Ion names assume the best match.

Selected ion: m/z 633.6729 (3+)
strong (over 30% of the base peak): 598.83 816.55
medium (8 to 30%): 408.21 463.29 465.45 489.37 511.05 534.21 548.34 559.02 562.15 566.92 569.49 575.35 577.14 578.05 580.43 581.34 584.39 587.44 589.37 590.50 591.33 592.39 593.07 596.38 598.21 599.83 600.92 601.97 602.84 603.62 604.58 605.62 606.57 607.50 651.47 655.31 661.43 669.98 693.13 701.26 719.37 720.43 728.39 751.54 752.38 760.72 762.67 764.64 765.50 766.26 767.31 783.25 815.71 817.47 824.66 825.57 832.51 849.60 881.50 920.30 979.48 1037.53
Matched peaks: 584.39 is y6; 655.31 is y7; 534.21 is y10++; 881.50 is y16++; 719.37 is b6; 832.51 is b7; 979.48 is b8; 559.02 is b9++; 751.54 is b13++
Best match: HIQQIVLFHQAGEEGGK[+8.0142], probability 0.99
Error: +4.1 ppm | Bonds covered: 8 of 16 | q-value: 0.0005 | Protein: Coiled-coil domain-containing protein 80 (CCDC80, Q76M96) | Position in protein: 183-199 | Precursor neutral mass: 1897.997 Da | Residues whose order the peaks leave open: I2-V6, G12-E13, E14-K17

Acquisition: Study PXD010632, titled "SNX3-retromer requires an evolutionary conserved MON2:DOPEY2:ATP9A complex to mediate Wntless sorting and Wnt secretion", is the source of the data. Taxonomy: Homo sapiens. Sample conditions: strain: RPE-1; material: cell lysate; extract: GFP nanotrap immunoprecipitation; silac channels: GFP (light), GFP-SNX3 (medium), GFP-SNX12 (heavy). Protease: trypsin. Fragmentation by CID; spectra measured on LTQ Orbitrap Velos. The fragment scans are low resolution (about ±0.5 m/z).